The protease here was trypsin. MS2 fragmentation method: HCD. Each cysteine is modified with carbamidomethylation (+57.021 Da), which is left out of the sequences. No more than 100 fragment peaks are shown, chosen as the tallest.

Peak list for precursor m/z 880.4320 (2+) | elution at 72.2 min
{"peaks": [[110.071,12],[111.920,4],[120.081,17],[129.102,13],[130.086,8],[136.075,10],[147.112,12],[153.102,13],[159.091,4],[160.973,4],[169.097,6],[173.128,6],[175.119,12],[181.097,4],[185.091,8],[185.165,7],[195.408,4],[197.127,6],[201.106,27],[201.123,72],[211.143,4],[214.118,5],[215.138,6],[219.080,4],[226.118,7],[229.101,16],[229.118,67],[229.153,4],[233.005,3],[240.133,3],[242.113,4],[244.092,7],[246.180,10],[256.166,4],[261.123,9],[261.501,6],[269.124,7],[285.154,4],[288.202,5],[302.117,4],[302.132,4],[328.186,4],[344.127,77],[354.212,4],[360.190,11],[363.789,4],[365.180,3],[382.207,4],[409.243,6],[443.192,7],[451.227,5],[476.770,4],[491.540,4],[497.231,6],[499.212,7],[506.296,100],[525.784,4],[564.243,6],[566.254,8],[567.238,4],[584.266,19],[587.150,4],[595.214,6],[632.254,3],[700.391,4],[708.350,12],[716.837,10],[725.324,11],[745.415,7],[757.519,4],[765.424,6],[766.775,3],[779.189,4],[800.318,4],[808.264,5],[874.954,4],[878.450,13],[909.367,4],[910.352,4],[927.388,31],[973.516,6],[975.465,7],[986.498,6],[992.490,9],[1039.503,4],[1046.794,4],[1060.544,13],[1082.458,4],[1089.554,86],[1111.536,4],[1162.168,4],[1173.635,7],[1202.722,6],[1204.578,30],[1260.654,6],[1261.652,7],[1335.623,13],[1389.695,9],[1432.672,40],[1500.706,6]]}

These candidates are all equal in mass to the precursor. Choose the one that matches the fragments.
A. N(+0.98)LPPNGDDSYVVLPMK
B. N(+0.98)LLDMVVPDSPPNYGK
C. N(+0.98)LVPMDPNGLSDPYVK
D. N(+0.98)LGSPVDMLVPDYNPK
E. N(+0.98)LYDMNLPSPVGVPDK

C, that is, N(+0.98)LVPMDPNGLSDPYVK.

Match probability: 0.99
Peak identities: 129.102 (y1-H2O); 130.086 (y1-NH3); 136.075 (Imm-Y); 147.112 (y1); 197.127 (internal VP); 201.106 (internal PM-CO); 201.123 (a2); 229.101 (internal PM); 229.118 (b2); 229.153 (y2-NH3); 246.180 (y2); 261.123 (internal PY); 269.124 (internal PNG); 285.154 (internal NGL); 328.186 (b3); 344.127 (internal PMD); 360.190 (internal PYV); 382.207 (internal PNGL); 409.243 (y3); 443.192 (internal VPMD); 506.296 (y4); 584.266 (internal PNGLSD); 708.350 (y6); 716.837 (y13++); 878.450 (y8); 975.465 (y9-NH3); 1089.554 (y10); 1204.578 (y11); 1335.623 (y12); 1432.672 (y13)